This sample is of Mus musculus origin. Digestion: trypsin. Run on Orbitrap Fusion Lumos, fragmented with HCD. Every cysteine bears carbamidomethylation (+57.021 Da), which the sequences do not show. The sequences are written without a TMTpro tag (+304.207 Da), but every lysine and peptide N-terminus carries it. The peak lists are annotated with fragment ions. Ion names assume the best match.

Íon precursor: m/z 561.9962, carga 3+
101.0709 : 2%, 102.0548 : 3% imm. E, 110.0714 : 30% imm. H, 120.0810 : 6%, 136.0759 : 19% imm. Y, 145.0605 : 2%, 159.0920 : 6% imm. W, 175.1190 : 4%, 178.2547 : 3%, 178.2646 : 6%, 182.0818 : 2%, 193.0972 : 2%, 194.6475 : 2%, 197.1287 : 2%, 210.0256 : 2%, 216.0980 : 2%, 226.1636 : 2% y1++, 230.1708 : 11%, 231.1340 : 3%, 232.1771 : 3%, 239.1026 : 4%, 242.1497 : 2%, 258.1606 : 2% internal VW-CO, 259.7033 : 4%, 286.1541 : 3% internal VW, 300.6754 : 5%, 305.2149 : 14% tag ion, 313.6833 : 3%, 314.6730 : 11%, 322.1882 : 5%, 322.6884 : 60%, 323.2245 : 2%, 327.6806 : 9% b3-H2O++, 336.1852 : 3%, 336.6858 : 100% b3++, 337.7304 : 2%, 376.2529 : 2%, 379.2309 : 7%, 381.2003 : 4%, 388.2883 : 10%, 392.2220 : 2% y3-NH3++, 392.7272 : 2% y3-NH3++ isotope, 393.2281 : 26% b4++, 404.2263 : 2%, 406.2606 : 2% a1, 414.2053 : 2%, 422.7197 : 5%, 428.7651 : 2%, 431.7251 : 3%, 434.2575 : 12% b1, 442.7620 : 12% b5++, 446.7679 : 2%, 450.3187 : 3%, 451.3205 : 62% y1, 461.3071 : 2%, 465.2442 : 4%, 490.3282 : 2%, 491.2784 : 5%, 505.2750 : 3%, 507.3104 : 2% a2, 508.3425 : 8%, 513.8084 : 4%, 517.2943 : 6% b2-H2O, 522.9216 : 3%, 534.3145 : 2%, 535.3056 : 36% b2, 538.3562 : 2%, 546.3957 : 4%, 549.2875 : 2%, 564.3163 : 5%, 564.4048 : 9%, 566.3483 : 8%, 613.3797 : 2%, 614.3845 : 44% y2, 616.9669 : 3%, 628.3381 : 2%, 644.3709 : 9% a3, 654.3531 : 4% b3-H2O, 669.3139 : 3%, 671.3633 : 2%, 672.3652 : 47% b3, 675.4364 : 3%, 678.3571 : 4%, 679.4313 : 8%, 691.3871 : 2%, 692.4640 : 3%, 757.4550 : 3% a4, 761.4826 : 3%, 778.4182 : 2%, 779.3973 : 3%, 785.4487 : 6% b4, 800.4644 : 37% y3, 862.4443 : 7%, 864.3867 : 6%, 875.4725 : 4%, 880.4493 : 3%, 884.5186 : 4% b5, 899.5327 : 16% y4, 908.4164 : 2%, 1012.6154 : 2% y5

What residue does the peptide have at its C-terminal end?
Lysine [K].

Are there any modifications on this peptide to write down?
Nope.

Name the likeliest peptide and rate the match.
ETHIVWYK 0.99

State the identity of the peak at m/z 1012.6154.
Assignment for m/z 1012.6154: y5, i.e. the last 5 residues (IVWYK), charge 1+.

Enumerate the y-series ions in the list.
y1, y2, y3, y4 and y5.